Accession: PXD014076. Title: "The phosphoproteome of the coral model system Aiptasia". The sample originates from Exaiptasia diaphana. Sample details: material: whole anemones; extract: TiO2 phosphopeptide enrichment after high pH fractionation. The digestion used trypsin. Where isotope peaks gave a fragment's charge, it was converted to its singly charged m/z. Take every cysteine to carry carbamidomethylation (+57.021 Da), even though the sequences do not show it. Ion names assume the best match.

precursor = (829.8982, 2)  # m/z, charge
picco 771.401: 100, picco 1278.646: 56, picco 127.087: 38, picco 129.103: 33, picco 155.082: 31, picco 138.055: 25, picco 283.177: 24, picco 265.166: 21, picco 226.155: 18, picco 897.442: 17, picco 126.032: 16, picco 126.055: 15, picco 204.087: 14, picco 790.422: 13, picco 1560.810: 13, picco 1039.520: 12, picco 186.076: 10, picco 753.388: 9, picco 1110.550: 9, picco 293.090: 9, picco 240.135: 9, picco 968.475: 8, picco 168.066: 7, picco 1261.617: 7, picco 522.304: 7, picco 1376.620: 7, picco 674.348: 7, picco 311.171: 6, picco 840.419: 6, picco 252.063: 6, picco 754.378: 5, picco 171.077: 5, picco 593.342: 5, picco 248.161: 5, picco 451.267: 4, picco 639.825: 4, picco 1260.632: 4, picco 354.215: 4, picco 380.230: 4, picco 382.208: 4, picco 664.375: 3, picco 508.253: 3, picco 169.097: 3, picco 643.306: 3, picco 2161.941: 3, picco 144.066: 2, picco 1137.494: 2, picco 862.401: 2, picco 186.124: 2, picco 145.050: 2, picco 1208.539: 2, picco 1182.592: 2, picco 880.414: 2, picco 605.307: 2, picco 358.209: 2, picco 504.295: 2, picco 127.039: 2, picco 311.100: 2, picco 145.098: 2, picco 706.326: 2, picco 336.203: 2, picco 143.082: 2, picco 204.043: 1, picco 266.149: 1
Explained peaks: 248.161 -> y2, 674.348 -> y6, 771.401 -> y7, 1137.494 -> y11, 1208.539 -> y12, 1376.620 -> y14, 155.082 -> b2, 283.177 -> b3, 380.230 -> b4, 451.267 -> b5, 522.304 -> b6, 593.342 -> b7, 664.375 -> b8, 706.326 -> b15^2+, 129.103 -> y1-18, 358.209 -> y3-18, 753.388 -> y7-18, 754.378 -> y7-17, 840.419 -> y8-98, 897.442 -> y9-98, 968.475 -> y10-98, 1039.520 -> y11-98, 1110.550 -> y12-98, 1278.646 -> y14-98, 639.825 -> y14-98^2+, 265.166 -> b3-18, 266.149 -> b3-17, 504.295 -> b6-18, 790.422 -> b10-98, 127.087 -> a2, 143.082 -> AA internal, 169.097 -> PA internal, 226.155 -> PK internal, 240.135 -> PAA internal, 311.171 -> PAAA internal, 382.208 -> PAAAA internal
Putative peptide: GPKPAAAAGS[Phospho]PPSNQTK (99%)
Mods: phosphorylation on S10
Monoisotopic mass: 1657.7825 Da
Error: -0.4 ppm
Share of listed intensity explained: 74%
Cleavages seen: 10 of 16
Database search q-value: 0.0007